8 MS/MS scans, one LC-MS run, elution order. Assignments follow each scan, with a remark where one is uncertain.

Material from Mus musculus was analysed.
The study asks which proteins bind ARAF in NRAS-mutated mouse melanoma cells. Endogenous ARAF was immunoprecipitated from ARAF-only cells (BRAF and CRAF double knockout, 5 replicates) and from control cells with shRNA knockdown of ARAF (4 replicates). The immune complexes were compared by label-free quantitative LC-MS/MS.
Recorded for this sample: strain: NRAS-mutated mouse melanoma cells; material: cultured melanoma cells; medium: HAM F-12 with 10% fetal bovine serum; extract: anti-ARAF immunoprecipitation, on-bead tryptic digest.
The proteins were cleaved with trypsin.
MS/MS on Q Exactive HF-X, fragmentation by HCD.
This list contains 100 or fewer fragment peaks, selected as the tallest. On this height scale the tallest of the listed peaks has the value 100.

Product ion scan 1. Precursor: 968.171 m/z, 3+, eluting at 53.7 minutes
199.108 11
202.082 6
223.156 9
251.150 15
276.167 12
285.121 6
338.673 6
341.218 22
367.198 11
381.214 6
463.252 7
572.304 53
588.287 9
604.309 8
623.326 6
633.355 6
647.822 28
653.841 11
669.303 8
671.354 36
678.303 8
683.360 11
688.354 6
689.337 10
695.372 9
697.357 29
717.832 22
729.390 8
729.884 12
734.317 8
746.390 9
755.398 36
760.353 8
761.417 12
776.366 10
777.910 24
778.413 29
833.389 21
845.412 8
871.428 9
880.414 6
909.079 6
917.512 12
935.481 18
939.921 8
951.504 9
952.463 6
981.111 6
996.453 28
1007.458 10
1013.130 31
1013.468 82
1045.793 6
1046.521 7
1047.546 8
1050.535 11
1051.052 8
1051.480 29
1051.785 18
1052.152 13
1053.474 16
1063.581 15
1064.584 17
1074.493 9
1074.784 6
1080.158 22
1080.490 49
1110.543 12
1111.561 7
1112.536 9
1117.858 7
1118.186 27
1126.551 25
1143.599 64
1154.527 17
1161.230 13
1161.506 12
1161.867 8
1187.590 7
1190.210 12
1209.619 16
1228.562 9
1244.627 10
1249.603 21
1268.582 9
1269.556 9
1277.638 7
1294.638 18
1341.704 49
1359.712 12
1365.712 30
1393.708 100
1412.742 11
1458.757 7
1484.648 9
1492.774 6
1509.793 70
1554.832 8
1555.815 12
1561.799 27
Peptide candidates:
#1 SPPVSVNRN(deam)SSPAVPAPTPEGVQAVNTTK - 50%
#2 SPPVSVN(deam)RNSSPAVPAPTPEGVQAVNTTK - 30%
Fragment ions for the leading candidate:
463.252: y4
633.355: y6
761.417: y7
917.512: y9
1143.599: y11
572.304: y11^2
1341.704: y13
671.354: y13^2
1412.742: y14
1509.793: y15
755.398: y15^2
1359.712: y27^2
381.214: b4
1126.551: b11
1294.638: b13
647.822: b13^2
1393.708: b14
697.357: b14^2
1561.799: b16
1277.638: b26^2
1492.774: y15-NH3
746.390: y15-H2O^2
1209.619: y24-NH3^2
688.354: b14-H2O^2
1365.712: a14
367.198: PAPT internal

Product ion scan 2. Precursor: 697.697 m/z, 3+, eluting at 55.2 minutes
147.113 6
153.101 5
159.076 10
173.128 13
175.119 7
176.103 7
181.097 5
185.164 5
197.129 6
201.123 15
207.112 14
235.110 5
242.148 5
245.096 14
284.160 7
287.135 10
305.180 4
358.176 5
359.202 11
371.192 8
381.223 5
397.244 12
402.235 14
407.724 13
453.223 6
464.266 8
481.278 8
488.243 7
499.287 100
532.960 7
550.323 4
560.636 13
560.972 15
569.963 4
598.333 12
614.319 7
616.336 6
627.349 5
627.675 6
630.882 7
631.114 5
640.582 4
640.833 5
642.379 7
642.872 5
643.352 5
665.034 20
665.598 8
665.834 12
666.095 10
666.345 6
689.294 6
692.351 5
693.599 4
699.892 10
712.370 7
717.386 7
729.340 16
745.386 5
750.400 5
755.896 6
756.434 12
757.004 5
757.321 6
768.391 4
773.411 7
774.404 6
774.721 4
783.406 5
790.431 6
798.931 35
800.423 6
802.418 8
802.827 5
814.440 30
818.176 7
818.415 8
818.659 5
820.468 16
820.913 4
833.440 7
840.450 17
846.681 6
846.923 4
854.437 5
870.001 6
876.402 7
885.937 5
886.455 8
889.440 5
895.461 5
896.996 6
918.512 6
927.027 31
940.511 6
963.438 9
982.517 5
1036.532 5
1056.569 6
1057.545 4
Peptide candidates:
#1 LSLT(ph)PTDVKELPTKEPSR - 99%
Fragment ions:
175.119: y1
359.202: y3
488.243: y4
616.336: y5
717.386: y6
814.440: y7
407.724: y7^2
464.266: y8^2
1056.569: y9
750.400: y13^2
798.931: y14^2
889.440: y15^2
201.123: b2
802.418: b14^2
598.333: y5-H2O
840.450: y15-H3PO4^2
896.996: y16-H3PO4^2
940.511: y17-H3PO4^2
397.244: b4-H3PO4
173.128: a2
665.034: precursor-H3PO4^3

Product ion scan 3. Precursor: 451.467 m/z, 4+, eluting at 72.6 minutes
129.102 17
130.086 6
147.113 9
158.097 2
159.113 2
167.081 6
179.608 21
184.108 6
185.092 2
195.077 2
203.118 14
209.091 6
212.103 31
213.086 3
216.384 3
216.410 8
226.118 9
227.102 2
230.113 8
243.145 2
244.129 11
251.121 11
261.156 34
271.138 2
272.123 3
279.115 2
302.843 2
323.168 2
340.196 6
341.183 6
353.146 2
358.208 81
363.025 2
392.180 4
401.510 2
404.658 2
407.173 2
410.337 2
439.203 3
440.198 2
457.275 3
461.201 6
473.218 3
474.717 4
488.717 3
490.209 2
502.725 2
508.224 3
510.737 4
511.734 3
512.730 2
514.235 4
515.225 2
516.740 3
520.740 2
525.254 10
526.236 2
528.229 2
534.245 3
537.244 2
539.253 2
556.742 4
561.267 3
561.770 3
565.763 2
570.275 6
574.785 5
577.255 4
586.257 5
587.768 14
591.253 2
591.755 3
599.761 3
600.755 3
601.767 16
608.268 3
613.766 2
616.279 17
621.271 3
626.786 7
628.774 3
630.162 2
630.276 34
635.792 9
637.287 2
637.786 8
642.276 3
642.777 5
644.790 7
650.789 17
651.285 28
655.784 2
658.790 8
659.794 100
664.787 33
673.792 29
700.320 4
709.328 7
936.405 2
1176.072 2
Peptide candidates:
#1 FMQTFVLAPEGSVPNK, carrying a calcium ion in place of two protons (+37.947 Da) at an undetermined site - 90%
Fragment ions:
147.113: y1
261.156: y2
358.208: y3
179.608: y3^2
457.275: y4
936.405: y9
525.254: y10^2
574.785: y11^2
279.115: b2
407.173: b3
508.224: b4
129.102: y1-H2O
130.086: y1-NH3
243.145: y2-H2O
244.129: y2-NH3
340.196: y3-H2O
341.183: y3-NH3
516.740: y10-NH3^2
490.209: b4-H2O
637.287: b5-H2O
251.121: a2

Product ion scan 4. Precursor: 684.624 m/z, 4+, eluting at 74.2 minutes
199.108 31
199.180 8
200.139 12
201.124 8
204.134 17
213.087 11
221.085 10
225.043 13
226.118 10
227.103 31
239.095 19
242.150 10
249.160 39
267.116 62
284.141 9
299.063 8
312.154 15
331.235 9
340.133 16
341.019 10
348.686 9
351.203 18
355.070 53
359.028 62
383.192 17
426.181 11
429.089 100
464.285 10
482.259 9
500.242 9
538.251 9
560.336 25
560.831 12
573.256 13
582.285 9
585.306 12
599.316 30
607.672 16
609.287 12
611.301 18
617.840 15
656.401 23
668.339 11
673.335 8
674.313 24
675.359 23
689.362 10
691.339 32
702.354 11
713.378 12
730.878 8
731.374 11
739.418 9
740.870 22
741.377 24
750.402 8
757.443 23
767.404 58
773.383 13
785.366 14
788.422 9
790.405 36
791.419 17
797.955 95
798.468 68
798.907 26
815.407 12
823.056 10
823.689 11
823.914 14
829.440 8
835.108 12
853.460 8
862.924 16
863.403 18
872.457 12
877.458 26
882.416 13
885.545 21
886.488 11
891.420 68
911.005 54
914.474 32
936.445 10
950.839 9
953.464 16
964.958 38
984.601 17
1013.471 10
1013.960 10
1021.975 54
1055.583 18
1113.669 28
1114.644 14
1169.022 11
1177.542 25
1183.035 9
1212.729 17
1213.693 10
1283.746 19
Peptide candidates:
#1 NKQEVPAFPEPDVAVEVKTPLDLAK selected as M+1 - 99%
Fragment ions:
331.235: y3
656.401: y6
757.443: y7
885.545: y8
984.601: y9
1113.669: y10
1212.729: y11
1283.746: y12
797.955: y15^2
911.005: y17^2
607.672: y17^3
500.242: b4
599.316: b5
348.686: b6^2
767.404: b7
914.474: b8
200.139: y2-H2O
201.124: y2-NH3
853.460: y16-H2O^2
226.118: b2-NH3
582.285: b5-NH3
312.154: PDV internal
383.192: PDVA internal
482.259: PDVAV internal
538.251: PEPDV internal
609.287: PEPDVA internal
611.301: PDVAVE internal

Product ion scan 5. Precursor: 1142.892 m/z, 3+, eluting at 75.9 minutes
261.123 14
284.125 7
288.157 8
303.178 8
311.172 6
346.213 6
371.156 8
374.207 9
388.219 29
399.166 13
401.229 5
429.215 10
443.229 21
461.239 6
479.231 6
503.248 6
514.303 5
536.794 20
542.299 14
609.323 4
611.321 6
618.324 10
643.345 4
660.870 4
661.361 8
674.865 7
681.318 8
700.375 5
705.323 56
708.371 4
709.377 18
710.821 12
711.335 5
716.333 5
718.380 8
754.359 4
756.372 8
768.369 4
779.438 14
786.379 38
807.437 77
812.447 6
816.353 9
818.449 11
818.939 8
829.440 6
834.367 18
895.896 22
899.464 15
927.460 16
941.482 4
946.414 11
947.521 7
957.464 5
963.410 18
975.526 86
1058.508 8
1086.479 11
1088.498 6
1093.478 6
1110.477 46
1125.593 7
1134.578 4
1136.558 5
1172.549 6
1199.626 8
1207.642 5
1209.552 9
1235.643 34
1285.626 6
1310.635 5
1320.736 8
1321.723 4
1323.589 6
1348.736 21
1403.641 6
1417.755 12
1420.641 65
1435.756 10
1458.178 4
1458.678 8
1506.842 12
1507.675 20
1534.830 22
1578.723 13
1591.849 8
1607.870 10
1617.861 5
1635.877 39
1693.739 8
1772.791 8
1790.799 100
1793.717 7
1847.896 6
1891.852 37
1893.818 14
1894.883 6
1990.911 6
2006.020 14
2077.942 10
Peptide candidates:
#1 YLRSTSVPAPYISVTPDASPNVFEEPESNMK selected as M+1 - 99%
Fragment ions:
479.231: y4
705.323: y6
834.367: y7
963.410: y8
1110.477: y9
1209.552: y10
1323.589: y11
1420.641: y12
710.821: y12^2
1507.675: y13
1578.723: y14
1693.739: y15
1790.799: y16
895.896: y16^2
1891.852: y17
946.414: y17^2
1990.911: y18
2077.942: y19
311.172: b5^2
708.371: b6
807.437: b7
975.526: b9
536.794: b10^2
1235.643: b11
618.324: b11^2
1348.736: b12
674.865: b12^2
1435.756: b13
718.380: b13^2
1534.830: b14
1635.877: b15
818.449: b15^2
2006.020: b19
261.123: y2-NH3
816.353: y7-H2O
1772.791: y16-H2O
609.323: b11-H2O^2
1417.755: b13-H2O
709.377: b13-H2O^2
1617.861: b15-H2O
779.438: a7
1207.642: a11
1320.736: a12
1506.842: a14
1607.870: a15
1136.558: precursor-H2O^3
284.125: PDA internal
288.157: TSV internal
371.156: PDAS internal
374.207: PYI internal
429.215: PAPY internal
461.239: PYIS internal
542.299: PAPYI internal
661.361: PYISVT internal

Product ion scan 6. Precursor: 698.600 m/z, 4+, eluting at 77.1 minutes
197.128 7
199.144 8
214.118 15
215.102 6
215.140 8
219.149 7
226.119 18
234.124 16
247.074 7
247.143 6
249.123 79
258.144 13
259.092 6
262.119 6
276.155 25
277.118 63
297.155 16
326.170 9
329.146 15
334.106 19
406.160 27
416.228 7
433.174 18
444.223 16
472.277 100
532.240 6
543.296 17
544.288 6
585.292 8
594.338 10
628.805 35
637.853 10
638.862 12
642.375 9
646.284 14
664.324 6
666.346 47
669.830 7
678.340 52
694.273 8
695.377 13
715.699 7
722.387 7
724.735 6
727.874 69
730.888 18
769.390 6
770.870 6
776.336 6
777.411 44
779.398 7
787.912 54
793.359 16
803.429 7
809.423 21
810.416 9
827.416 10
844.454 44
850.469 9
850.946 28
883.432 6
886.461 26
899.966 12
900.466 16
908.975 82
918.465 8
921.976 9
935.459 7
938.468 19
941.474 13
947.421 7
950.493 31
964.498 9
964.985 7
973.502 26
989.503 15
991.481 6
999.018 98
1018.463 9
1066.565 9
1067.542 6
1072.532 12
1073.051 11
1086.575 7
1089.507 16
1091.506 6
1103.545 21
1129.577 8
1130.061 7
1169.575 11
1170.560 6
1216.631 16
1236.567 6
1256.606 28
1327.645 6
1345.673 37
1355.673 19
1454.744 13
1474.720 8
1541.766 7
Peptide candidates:
#1 VSMDVNFPGAAFVVVSCKESQSGFRK selected as M+2 - 99%
Fragment ions:
594.338: y5
722.387: y6
809.423: y7
938.468: y8
1066.565: y9
1169.575: y10
585.292: y10^2
1256.606: y11
628.805: y11^2
1355.673: y12
678.340: y12^2
1454.744: y13
727.874: y13^2
777.411: y14^2
850.946: y15^2
886.461: y16^2
921.976: y17^2
950.493: y18^2
999.018: y19^2
666.346: y19^3
1072.532: y20^2
1129.577: y21^2
1345.673: y25^2
433.174: b4
532.240: b5
646.284: b6
793.359: b7
947.421: b9
1018.463: b10
1089.507: b11
1236.567: b12
1170.560: b23^2
669.830: y12-NH3^2
941.474: y18-H2O^2
776.336: b7-NH3
199.144: VV internal
214.118: VN internal
215.102: DV internal
219.149: FV-CO internal
226.119: PGA internal
234.124: NF-CO internal
247.074: MD internal
247.143: FV internal
258.144: KE internal
262.119: NF internal
297.155: PGAA internal
329.146: DVN internal
334.106: SMD internal
444.223: PGAAF internal
543.296: PGAAFV internal

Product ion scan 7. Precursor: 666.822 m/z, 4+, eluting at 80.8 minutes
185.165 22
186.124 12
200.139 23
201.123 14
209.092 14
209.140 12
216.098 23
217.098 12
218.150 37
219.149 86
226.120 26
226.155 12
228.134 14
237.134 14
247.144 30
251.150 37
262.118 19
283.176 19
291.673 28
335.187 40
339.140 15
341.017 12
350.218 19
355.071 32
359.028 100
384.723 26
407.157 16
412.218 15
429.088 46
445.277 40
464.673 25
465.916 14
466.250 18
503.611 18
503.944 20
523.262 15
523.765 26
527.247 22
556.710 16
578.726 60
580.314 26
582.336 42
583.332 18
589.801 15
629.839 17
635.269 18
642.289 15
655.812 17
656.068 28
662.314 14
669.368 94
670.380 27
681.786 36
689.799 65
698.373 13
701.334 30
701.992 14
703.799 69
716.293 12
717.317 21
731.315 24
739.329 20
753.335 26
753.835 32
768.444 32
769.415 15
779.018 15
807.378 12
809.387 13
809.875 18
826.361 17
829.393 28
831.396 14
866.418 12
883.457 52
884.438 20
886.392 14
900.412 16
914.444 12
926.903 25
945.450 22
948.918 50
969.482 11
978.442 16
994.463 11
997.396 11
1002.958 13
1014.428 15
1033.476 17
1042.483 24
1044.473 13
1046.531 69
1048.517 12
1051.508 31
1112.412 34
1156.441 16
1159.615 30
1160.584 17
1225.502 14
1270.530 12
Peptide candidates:
#1 VFNTTPDDLDLHVIYDVSHNIAK, carrying a calcium ion in place of two protons (+37.947 Da) at an undetermined site - 90%
Fragment ions:
218.150: y2
445.277: y4
582.336: y5
291.673: y5^2
669.368: y6
335.187: y6^2
768.444: y7
384.723: y7^2
883.457: y8
1046.531: y9
523.765: y9^2
1159.615: y10
580.314: y10^2
629.839: y11^2
698.373: y12^2
465.916: y12^3
503.611: y13^3
831.396: y14^2
945.450: y16^2
1002.958: y17^2
1051.508: y18^2
701.334: y18^3
247.144: b2
1156.441: b10
703.799: b12^2
753.335: b13^2
809.875: b14^2
948.918: b16^2
200.139: y2-H2O
201.123: y2-NH3
994.463: y17-NH3^2
1042.483: y18-H2O^2
1033.476: b18-NH3^2
219.149: a2
662.314: precursor-H2O^4
209.140: HV-CO internal
216.098: NT internal
228.134: NI internal
237.134: HV internal
251.150: LH internal
262.118: FN internal
339.140: SHN internal
350.218: LHV internal
466.250: y12^3 iso1
503.944: y13^3 iso1
753.835: b13^2 iso1

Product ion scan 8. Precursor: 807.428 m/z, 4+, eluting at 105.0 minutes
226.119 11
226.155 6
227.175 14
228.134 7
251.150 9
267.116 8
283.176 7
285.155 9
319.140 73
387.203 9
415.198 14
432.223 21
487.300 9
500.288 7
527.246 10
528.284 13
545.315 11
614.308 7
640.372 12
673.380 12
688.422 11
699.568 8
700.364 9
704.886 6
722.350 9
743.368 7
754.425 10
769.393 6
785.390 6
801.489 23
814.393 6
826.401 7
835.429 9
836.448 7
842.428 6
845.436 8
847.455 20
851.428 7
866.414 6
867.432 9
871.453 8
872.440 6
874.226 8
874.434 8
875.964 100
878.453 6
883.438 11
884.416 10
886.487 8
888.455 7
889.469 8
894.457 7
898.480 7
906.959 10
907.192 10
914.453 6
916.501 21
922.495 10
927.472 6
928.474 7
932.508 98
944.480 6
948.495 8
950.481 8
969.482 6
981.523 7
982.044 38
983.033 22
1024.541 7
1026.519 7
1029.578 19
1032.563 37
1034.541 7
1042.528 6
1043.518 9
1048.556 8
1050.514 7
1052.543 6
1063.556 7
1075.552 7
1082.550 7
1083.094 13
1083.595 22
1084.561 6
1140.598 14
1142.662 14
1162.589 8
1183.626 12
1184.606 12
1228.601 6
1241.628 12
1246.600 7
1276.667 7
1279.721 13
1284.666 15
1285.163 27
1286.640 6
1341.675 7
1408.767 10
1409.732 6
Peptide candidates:
#1 NGFLLLSDSNTTVLGGEVEHLIDKWALQR selected as M+1 - 98%
Fragment ions:
487.300: y4
673.380: y5
801.489: y6
916.501: y7
1029.578: y8
1142.662: y9
1279.721: y10
640.372: y10^2
1408.767: y11
704.886: y11^2
754.425: y12^2
847.455: y14^2
875.964: y15^2
932.508: y16^2
982.044: y17^2
1032.563: y18^2
1083.094: y19^2
1183.626: y21^2
1284.666: y23^2
894.457: y24^3
319.140: b3
432.223: b4
545.315: b5
1162.589: b11
1042.528: b20^2
898.480: y7-H2O
415.198: b4-NH3
528.284: b5-NH3
842.428: b8-H2O
1043.518: b10-H2O
1246.600: b12-NH3
227.175: LL internal
228.134: LGG internal
251.150: HL internal
1083.595: y19^2 iso1
1285.163: y23^2 iso1